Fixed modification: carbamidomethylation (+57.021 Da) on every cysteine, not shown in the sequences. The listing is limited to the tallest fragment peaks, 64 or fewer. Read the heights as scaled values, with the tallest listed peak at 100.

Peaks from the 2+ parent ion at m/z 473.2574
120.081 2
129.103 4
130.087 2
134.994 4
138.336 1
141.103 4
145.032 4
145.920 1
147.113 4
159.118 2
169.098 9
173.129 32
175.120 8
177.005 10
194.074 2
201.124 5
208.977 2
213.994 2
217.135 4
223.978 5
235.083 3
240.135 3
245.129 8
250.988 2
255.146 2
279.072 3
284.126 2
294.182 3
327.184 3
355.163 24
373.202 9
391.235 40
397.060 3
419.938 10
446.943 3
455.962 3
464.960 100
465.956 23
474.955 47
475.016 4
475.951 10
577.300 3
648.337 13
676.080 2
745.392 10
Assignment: SLPAADPFK 99%
Elemental formula: C44H68N10O13 | Share of listed intensity explained: 35% | Bond coverage: 6 of 8 | Protein: Inhibitory synaptic factor 2A (INSYN2A, Q6ZSG2) | Protein's organism: Homo sapiens | Residues whose order the peaks leave open: S1-L2, A5-D6
Marked peaks:
120.081  immonium F
129.103  y1-H2O
130.087  y1-NH3
147.113  y1
173.129  a2
201.124  b2
240.135  internal PAA
284.126  internal ADP
294.182  y2
355.163  internal PAAD
373.202  y7++
391.235  y3
577.300  y5
648.337  y6
745.392  y7

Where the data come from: Species of origin: Homo sapiens. Digestion protease: trypsin. The fragments were produced by HCD.